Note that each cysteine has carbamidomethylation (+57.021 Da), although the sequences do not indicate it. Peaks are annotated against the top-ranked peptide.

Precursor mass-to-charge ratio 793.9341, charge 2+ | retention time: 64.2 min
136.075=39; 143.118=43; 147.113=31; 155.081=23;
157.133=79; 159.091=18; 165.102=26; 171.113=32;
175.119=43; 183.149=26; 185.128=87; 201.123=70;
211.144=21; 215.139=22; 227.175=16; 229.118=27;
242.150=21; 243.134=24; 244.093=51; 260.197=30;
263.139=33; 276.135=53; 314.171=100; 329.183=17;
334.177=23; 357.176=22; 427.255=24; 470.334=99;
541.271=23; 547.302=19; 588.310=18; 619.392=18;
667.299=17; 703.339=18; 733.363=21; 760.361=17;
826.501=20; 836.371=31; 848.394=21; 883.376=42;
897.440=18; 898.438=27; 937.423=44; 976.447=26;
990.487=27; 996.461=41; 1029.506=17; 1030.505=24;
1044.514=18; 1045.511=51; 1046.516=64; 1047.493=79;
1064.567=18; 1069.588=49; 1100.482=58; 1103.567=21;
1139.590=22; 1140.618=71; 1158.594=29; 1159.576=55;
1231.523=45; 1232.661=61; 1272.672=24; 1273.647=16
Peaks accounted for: b2 = 155.081; y1 = 175.119; y5 = 619.392; y10 = 1064.567; y12 = 1232.661
Assignment: GPLSPATGTADAFIIR
Posterior probability: 0.90
Lower-ranked matches: none
Modifications: none
Chemical formula: C71H115N19O22
Calculated mass: 1585.8464 Da
Bond coverage: 5 of 15
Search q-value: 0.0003
Protein match: Cation-independent mannose-6-phosphate receptor (IGF2R, A0A6J2DRJ2)
Neutral mass: 1585.854 Da
Residues whose order the peaks leave open: G1-P2, L3-S4, P5-A6, T7-D11, A12-I15
Probably mixed in: LAVEALSSLDGDLAGR [z=2] - b2 = 185.128; y6 = 588.310; y7 = 703.339; y10 = 990.487; y11 = 1103.567

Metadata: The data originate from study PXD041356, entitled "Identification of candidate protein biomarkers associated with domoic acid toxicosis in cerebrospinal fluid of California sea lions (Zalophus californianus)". Species: Zalophus californianus. Experimental condition: material: cerebrospinal fluid; setting: stranded animals in rehabilitation, collected post-mortem. The protein sample was treated with trypsin for digestion. Spectrometer: Orbitrap Fusion Lumos.